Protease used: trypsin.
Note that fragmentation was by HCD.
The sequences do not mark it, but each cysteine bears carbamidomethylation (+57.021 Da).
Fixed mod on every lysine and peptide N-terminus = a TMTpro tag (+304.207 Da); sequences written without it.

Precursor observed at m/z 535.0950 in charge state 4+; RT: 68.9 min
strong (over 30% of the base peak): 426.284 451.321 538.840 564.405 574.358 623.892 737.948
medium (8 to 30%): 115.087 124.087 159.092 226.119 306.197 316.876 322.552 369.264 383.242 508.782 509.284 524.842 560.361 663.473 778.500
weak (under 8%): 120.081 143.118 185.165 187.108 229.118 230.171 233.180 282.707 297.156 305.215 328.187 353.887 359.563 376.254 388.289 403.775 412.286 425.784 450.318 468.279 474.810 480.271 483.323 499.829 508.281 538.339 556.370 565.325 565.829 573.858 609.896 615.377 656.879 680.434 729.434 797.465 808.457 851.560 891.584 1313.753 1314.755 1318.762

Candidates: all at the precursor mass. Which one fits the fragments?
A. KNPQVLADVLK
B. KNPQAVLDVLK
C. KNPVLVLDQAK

Candidate B.

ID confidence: very strong
Fragment annotation: 226.119 [int PQ], 229.118 [int LD], 282.707 [y2²⁺], 297.156 [int PQA], 305.215 [intact tag], 328.187 [int VLD], 369.264 [b1²⁺], 426.284 [b2²⁺], 451.321 [y1], 474.810 [b3²⁺], 538.840 [b4²⁺], 564.405 [y2], 574.358 [b5²⁺], 615.377 [b6-NH3²⁺], 623.892 [b6²⁺], 663.473 [y3], 680.434 [b7²⁺], 729.434 [b8-NH3²⁺], 737.948 [b8²⁺], 778.500 [y4], 851.560 [b2], 891.584 [y5]